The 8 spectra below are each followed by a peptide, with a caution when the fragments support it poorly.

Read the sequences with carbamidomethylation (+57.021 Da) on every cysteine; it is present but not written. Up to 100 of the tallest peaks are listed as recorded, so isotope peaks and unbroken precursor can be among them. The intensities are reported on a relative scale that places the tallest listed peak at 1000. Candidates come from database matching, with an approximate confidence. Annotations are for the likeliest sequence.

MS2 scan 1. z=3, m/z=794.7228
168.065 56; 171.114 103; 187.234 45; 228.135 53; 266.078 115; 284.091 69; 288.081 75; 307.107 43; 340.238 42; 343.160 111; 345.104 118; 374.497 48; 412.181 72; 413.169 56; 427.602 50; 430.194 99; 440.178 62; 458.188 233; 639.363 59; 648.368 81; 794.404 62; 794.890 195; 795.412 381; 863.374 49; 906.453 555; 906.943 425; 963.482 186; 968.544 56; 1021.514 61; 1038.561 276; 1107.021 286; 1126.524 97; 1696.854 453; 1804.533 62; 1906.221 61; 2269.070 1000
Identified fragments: 1038.561 y9+, 1696.854 y15+, 906.453 y16++ +D, 2269.070 y21+, 171.114 b2+ +IG, 228.135 b3+ +G, 343.160 b4+ +D, 458.188 b5+ +D, 639.363 y11-NH3++, 1126.524 y21-NH3++, 440.178 b5-H2O+, 863.374 b17-H2O++, 430.194 a5+, 288.081 internal GDD, 345.104 internal GGDD
Rank 1: IGGDDIDSAEDQKAQEAHVQKK - 90%
Bond coverage: 8 of 21 | Observed mass: 2381.147 Da

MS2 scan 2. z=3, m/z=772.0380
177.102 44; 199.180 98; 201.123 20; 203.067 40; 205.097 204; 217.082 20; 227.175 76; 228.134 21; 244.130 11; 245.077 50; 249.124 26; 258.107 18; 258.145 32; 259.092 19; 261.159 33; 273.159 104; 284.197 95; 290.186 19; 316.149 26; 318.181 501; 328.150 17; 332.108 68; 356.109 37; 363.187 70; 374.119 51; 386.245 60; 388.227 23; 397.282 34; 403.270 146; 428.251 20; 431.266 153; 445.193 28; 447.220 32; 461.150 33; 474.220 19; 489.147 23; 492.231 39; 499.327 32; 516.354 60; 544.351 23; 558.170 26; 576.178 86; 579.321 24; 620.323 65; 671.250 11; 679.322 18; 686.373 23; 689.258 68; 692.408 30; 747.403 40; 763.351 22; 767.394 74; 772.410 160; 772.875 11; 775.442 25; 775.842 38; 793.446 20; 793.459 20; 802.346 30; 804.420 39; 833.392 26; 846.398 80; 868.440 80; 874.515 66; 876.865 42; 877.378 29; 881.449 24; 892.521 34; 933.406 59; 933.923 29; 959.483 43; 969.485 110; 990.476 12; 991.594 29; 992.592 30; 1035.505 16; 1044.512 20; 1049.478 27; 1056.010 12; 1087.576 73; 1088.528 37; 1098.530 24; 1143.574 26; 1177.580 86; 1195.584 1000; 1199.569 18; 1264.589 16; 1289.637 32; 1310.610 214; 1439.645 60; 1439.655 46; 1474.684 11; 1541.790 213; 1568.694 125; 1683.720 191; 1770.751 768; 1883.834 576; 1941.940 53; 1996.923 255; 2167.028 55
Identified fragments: 363.187 y3+ +SEK, 492.231 y4+ +E, 620.323 y5+ +K, 767.394 y6+ +F, 868.440 y7+ +T, 969.485 y8+ +T, 1098.530 y9+ +E, 1195.584 y10+ +P, 1310.610 y11+ +D, 1439.655 y12+ +E, 1568.694 y13+ +E, 1683.720 y14+ +D, 1770.751 y15+ +S, 1883.834 y16+ +L, 1996.923 y17+ +L, 2167.028 y19+ +GL, 205.097 b2+ +FG, 318.181 b3+ +L, 431.266 b4+ +L, 544.351 b5+ +L, 258.145 y2-H2O+, 474.220 y4-H2O+, 1177.580 y10-H2O+, 775.842 y13-H2O++, 177.102 a2+, 290.186 a3+, 403.270 a4+, 516.354 a5+, 199.180 internal LL-CO, 201.123 internal LS, 203.067 internal SD, 217.082 internal ES, 227.175 internal LL, 245.077 internal DE, 249.124 internal TF, 259.092 internal EE, 284.197 internal GLL, 316.149 internal LSD, 328.150 internal PET, 332.108 internal SDE, 356.109 internal DEE-H2O, 374.119 internal DEE, 397.282 internal GLLL, 445.193 internal LSDE, 461.150 internal SDEE, 489.147 internal DEED
Rank 1: FGLLLSDEEDPETTFKESEK - 99%
Bond coverage: 17 of 19 | Observed mass: 2313.092 Da

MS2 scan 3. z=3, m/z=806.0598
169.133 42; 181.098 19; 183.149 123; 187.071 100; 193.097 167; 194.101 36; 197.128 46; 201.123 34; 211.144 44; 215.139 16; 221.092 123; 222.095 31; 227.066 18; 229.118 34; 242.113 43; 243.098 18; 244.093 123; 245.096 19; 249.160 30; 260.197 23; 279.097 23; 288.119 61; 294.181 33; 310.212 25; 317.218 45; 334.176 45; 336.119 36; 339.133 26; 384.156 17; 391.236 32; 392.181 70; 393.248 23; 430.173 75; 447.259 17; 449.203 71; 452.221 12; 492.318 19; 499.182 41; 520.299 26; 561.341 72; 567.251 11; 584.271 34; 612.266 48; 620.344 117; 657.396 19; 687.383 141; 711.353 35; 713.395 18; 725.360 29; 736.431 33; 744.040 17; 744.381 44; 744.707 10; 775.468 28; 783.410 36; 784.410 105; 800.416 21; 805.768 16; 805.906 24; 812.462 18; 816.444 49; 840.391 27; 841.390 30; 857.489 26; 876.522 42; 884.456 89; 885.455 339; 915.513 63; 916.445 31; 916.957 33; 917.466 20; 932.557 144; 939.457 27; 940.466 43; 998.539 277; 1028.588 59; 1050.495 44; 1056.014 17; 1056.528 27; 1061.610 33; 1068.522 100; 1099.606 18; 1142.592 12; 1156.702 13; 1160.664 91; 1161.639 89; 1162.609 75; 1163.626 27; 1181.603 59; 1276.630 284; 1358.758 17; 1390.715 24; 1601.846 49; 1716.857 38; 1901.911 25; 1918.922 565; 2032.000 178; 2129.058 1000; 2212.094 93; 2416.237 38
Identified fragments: 260.197 y2+ +LK, 317.218 y3+ +G, 816.444 y7+, 915.513 y8+ +V, 1028.588 y9+ +L, 1156.702 y10+ +K, 1358.758 y12+ +SD, 1601.846 y14+ +NE, 1716.857 y15+ +D, 916.445 y16++ +D, 1918.922 y17+ +S, 2032.000 y18+ +I, 2129.058 y19+ +P, 744.040 y20+++ +T, 187.071 b2+ +DA, 288.119 b3+ +T, 1050.495 b19++, 1901.911 y17-NH3+, 1056.014 y19-H2O++, 1056.528 y19-NH3++, 2212.094 y20-H2O+
Rank 1: DATPISDDNESDKLVQELEGLK - 99%
Bond coverage: 14 of 21 | Observed mass: 2415.158 Da

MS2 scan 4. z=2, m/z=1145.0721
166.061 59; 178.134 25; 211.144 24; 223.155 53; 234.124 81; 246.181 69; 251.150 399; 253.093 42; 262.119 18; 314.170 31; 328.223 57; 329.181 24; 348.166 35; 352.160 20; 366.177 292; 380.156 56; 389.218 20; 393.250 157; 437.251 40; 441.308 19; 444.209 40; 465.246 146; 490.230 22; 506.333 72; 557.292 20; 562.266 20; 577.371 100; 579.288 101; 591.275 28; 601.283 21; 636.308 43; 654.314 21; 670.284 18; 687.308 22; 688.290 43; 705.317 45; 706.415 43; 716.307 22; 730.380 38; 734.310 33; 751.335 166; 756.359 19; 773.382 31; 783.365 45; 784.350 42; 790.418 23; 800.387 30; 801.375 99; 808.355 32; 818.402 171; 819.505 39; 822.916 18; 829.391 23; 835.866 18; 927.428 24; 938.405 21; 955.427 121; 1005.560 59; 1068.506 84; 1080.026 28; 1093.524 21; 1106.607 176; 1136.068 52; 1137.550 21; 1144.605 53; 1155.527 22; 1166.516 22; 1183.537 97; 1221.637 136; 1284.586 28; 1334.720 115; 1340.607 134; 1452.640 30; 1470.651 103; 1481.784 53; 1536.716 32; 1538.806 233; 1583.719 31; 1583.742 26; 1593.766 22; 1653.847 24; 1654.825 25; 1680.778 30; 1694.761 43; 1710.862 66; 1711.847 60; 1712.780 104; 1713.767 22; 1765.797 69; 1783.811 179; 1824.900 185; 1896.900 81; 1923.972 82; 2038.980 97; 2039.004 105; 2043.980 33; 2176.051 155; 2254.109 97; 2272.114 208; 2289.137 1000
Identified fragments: 246.181 y2+ +VK, 393.250 y3+ +F, 506.333 y4+ +L, 577.371 y5+ +A, 706.415 y6+ +E, 819.505 y7+ +L, 1005.560 y9+ +GE, 1106.607 y10+ +T, 1221.637 y11+ +D, 1334.720 y12+ +L, 1481.784 y13+ +F, 1538.806 y14+ +G, 1653.847 y15+ +D, 1710.862 y16+ +G, 1824.900 y17+ +N, 1923.972 y18+ +V, 2039.004 y19+ +D, 2176.051 y20+ +H, 251.150 b2+ +LH, 366.177 b3+ +D, 465.246 b4+ +V, 579.288 b5+ +N, 636.308 b6+ +G, 751.335 b7+ +D, 808.355 b8+ +G, 955.427 b9+ +F, 1068.506 b10+ +L, 1183.537 b11+ +D, 1284.586 b12+ +T, 1470.651 b14+ +GE, 1583.742 b15+ +L, 1712.780 b16+ +E, 1783.811 b17+ +A, 1896.900 b18+ +L, 2043.980 b19+ +F, 1080.026 y20-NH3++, 348.166 b3-H2O+, 562.266 b5-NH3+, 734.310 b7-NH3+, 938.405 b9-NH3+, 1166.516 b11-NH3+, 1452.640 b14-H2O+, 783.365 b15-H2O++, 1694.761 b16-H2O+, 1765.797 b17-H2O+, 223.155 a2+, 437.251 a4+, 927.428 a9+, 1136.068 precursor-H2O++, 2289.137 precursor+, 253.093 internal HD, 314.170 internal LEA, 352.160 internal HDV
Rank 1: LHDVNGDGFLDTGELEALFVK - 99%
Bond coverage: 18 of 20 | Observed mass: 2288.130 Da

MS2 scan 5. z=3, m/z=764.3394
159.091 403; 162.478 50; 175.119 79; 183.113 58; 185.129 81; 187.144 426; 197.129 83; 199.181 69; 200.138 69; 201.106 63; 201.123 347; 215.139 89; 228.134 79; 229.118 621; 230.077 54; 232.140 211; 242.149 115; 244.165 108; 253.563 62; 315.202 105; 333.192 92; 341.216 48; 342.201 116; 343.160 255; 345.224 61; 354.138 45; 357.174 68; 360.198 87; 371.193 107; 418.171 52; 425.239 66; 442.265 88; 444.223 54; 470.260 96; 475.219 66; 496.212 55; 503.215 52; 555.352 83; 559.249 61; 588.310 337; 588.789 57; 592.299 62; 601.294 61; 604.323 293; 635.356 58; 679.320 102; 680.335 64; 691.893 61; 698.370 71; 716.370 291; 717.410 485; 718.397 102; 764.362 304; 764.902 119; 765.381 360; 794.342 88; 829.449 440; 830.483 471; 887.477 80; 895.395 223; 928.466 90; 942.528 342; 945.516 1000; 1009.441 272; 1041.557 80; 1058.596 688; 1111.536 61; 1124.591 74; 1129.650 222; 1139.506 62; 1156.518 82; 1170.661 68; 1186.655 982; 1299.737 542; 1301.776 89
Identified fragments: 333.192 y2+ +WK, 679.320 y5+ +SMQ, 794.342 y6+ +D, 895.395 y7+ +T, 1009.441 y8+ +N, 1156.518 y9+ +F, 559.249 b5+, 444.223 y3-NH3+, 496.212 y8-H2O++, 159.091 imm W
Rank 1: DSGWLNDLYAFNTDSMQWK - 90%
Bond coverage: 7 of 18 | Observed mass: 2289.996 Da

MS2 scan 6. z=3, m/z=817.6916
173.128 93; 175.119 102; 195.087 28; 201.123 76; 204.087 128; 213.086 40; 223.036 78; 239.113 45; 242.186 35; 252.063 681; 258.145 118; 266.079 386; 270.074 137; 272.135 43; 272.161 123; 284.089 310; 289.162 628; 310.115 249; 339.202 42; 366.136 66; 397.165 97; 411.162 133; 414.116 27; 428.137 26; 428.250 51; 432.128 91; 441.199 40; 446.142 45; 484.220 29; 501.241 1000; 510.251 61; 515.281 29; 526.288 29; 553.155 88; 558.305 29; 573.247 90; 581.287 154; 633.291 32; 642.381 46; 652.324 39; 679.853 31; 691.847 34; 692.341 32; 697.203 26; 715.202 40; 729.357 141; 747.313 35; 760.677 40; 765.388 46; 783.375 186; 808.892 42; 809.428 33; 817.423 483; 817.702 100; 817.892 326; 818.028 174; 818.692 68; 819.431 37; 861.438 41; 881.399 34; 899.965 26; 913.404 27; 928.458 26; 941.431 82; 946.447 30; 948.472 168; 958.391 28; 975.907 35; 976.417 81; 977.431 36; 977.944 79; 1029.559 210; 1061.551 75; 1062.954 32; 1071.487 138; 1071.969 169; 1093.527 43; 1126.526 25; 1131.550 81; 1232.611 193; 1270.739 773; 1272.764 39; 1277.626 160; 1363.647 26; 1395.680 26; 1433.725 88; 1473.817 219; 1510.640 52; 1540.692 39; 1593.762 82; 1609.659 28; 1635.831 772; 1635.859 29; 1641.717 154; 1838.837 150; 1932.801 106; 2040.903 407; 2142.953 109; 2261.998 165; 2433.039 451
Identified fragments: 175.119 y1+ +R, 289.162 y2+ +N, 501.241 y4+ +PD, 729.357 y6+ +LD, 941.431 y8+ +PD, 1126.526 y10+ +NA, 1593.762 y14+, 1838.837 y16+ +MN, 2040.903 y18+ +SD, 1071.487 y19++ +T, 310.115 b3+ +DGH, 411.162 b4+ +T, 1510.640 b14+, 975.907 b18++, 272.135 y2-NH3+, 484.220 y4-NH3+, 1062.954 y19-NH3++, 2261.998 y20-NH3+, 747.313 b14-NH3++, 1932.801 b18-H2O+, 441.199 internal PDLD
Rank 1: DGHTSDMNPDRVNAPDLDPDNR - 90%
Bond coverage: 10 of 21 | Observed mass: 2450.053 Da

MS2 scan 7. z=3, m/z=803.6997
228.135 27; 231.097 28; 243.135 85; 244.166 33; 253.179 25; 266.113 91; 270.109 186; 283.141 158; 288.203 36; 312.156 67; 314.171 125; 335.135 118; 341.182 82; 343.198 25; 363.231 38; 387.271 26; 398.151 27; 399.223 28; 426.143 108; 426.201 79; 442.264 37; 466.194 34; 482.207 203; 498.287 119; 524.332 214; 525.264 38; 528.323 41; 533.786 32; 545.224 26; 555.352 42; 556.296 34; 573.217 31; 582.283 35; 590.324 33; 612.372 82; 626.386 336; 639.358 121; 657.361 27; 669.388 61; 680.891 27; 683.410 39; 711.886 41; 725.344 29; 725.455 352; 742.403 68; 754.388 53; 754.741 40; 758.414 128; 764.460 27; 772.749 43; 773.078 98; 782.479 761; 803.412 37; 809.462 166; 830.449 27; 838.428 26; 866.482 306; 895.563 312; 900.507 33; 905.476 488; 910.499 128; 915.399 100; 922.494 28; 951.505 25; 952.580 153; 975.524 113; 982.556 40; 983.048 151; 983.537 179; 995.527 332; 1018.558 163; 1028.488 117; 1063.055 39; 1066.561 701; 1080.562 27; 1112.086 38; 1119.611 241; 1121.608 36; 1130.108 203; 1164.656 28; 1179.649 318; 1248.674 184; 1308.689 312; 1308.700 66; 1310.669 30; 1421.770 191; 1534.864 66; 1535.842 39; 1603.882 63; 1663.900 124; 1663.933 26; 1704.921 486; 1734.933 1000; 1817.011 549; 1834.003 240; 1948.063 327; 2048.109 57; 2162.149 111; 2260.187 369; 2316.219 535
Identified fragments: 1179.649 y9+, 590.324 y9++, 1308.689 y10+ +E, 341.182 b3+ +(+42.01)-LQG
Rank 1: (+42.01)-LQGCDCHSTEYVERLKDEK - 60%
Observed mass: 2408.077 Da

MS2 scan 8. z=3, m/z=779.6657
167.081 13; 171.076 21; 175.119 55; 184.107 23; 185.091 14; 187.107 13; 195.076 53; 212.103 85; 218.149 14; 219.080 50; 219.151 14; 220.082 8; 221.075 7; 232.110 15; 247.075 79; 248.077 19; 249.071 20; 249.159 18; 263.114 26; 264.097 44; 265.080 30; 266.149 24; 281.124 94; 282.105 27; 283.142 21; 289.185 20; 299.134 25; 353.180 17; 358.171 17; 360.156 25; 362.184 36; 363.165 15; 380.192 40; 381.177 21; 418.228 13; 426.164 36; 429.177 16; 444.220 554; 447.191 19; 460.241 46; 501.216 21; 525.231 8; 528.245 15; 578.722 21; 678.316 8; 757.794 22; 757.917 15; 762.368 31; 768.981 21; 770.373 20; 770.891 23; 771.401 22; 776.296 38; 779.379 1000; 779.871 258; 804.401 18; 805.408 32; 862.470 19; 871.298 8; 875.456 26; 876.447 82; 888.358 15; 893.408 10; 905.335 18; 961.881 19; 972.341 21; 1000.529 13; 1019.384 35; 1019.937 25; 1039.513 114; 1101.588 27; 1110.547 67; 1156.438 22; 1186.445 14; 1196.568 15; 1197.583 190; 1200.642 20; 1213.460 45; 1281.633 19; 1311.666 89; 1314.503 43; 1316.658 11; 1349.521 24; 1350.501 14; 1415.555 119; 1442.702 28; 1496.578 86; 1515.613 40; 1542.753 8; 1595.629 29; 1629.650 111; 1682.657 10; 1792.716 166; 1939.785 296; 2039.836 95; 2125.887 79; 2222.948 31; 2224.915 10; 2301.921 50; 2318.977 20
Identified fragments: 175.119 y1+ +R, 444.220 y4+ +PGD, 776.296 y7+ +GCD, 905.335 y8+ +E, 1019.384 y9+ +N, 1156.438 y10+ +H, 578.722 y10++, 1213.460 y11+ +G, 1314.503 y12+ +T, 1415.555 y13+ +T, 1629.650 y15+ +DV, 1792.716 y16+ +Y, 1939.785 y17+ +F, 1019.937 y18++ +V, 2125.887 y19+ +S, 2222.948 y20+ +P, 212.103 b2+ +NP, 299.134 b3+ +S, 888.358 y16-NH3++, 961.881 y17-NH3++, 195.076 b2-NH3+, 281.124 b3-H2O+, 282.105 b3-NH3+, 380.192 b4-H2O+, 381.177 b4-NH3+, 528.245 b5-NH3+, 184.107 a2+, 167.081 internal PS-H2O, 185.091 internal PS, 187.107 internal SV, 426.164 internal FYD, 525.231 internal VFYD
Rank 1: NPSVFYDVTTGHNEGCDPGDR - 99%
Bond coverage: 15 of 20 | Observed mass: 2335.975 Da

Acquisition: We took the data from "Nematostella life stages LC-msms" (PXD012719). Sample from Nematostella vectensis. Protease used: trypsin. Instrument = Q Exactive. Fragment m/z values are singly charged equivalents where a charge could be assigned, and as recorded otherwise.